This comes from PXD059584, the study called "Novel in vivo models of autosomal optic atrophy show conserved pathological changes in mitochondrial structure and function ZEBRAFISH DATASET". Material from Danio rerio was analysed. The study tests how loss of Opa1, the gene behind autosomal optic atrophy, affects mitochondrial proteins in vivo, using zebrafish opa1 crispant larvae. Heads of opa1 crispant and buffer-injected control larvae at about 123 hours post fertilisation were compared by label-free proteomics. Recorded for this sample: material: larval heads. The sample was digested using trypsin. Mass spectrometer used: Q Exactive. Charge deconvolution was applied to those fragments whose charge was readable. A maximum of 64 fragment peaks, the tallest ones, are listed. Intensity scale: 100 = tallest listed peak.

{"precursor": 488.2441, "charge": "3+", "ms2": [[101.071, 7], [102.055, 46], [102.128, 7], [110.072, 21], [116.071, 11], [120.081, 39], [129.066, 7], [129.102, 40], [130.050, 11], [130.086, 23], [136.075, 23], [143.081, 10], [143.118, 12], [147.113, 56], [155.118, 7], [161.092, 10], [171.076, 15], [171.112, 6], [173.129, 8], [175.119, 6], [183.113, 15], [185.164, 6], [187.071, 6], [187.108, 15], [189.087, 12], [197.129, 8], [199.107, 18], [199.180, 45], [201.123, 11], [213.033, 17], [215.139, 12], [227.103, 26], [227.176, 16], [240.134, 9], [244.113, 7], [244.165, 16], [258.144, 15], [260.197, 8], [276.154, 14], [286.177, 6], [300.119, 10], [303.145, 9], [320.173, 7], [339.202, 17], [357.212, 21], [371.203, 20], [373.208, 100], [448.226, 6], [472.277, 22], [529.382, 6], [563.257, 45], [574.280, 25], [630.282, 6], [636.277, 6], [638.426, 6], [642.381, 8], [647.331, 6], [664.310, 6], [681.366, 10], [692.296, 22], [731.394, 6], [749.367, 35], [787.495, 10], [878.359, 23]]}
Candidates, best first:
1. YRAGDEEGIVPEK - near certain
Elemental formula: C63H99N17O23 | Matched intensity: 44% | Backbone bonds with an ion: 10 of 12 | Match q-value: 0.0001 | Protein: Titin isoform X1 (ttn.2, A0AC58GHF7) | Location: 12982-12994
Fragment assignments: E immonium at 102.055, y1-H2O at 129.102, y1-NH3 at 130.086, Y immonium at 136.075, y1 at 147.113, y3²⁺ at 187.108, y2-H2O at 258.144, y2 at 276.154, b2-NH3 at 303.145, b2 at 320.173, y3 at 373.208, b4 at 448.226, y4 at 472.277, b5 at 563.257, y6 at 642.381, b6 at 692.296, b8 at 878.359